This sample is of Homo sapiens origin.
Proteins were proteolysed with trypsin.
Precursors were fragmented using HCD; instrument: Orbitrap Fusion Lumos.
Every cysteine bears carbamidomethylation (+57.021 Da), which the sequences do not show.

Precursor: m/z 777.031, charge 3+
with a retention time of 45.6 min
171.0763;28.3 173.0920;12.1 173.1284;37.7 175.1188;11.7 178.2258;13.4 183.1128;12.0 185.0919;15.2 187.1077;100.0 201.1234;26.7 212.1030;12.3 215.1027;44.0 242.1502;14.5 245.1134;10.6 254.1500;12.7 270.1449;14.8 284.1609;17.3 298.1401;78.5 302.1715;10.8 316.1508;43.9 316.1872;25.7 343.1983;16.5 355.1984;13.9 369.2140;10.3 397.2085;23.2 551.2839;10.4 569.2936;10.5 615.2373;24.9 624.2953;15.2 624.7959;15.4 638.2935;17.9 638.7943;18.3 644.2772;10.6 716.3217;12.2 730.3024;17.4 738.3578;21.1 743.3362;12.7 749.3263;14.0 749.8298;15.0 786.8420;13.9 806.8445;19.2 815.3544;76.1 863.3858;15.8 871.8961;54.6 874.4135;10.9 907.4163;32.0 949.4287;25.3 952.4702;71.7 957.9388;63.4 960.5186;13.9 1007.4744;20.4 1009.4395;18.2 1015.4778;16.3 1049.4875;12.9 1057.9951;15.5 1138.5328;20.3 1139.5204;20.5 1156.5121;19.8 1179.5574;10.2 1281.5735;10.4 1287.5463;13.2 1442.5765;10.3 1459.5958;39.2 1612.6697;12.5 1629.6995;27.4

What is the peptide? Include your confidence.
1) DVTVTAIGIGDMFHEKHESEN, very high

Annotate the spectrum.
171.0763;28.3 [n/a] 173.0920;12.1 [internal-TA] 173.1284;37.7 [internal-VT-CO] 175.1188;11.7 [n/a] 178.2258;13.4 [n/a] 183.1128;12.0 [internal-VT-H2O] 185.0919;15.2 [n/a] 187.1077;100.0 [a2] 201.1234;26.7 [internal-VT] 212.1030;12.3 [n/a] 215.1027;44.0 [b2] 242.1502;14.5 [internal-AIG] 245.1134;10.6 [n/a] 254.1500;12.7 [n/a] 270.1449;14.8 [n/a] 284.1609;17.3 [internal-TVT-H2O] 298.1401;78.5 [b3-H2O] 302.1715;10.8 [internal-TVT] 316.1508;43.9 [b3] 316.1872;25.7 [n/a] 343.1983;16.5 [internal-TAIG] 355.1984;13.9 [n/a] 369.2140;10.3 [n/a] 397.2085;23.2 [b4-H2O] 551.2839;10.4 [n/a] 569.2936;10.5 [b6-H2O] 615.2373;24.9 [y5] 624.2953;15.2 [n/a] 624.7959;15.4 [n/a] 638.2935;17.9 [n/a] 638.7943;18.3 [n/a] 644.2772;10.6 [y10 2+] 716.3217;12.2 [n/a] 730.3024;17.4 [y12 2+] 738.3578;21.1 [n/a] 743.3362;12.7 [y6] 749.3263;14.0 [n/a] 749.8298;15.0 [n/a] 786.8420;13.9 [y13 2+] 806.8445;19.2 [y14-NH3 2+] 815.3544;76.1 [y14 2+] 863.3858;15.8 [y15-NH3 2+] 871.8961;54.6 [y15 2+] 874.4135;10.9 [n/a] 907.4163;32.0 [y16 2+] 949.4287;25.3 [y17-NH3 2+] 952.4702;71.7 [n/a] 957.9388;63.4 [y17 2+] 960.5186;13.9 [n/a] 1007.4744;20.4 [y18 2+] 1009.4395;18.2 [y8] 1015.4778;16.3 [n/a] 1049.4875;12.9 [y19-NH3 2+] 1057.9951;15.5 [y19 2+] 1138.5328;20.3 [n/a] 1139.5204;20.5 [n/a] 1156.5121;19.8 [y9] 1179.5574;10.2 [n/a] 1281.5735;10.4 [n/a] 1287.5463;13.2 [y10] 1442.5765;10.3 [y12-NH3] 1459.5958;39.2 [y12] 1612.6697;12.5 [y14-NH3] 1629.6995;27.4 [y14]

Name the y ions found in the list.
y5, y6, y8, y9, y10, y12, y13, y14, y15, y16, y17, y18 and y19.

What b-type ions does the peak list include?
b2 and b3.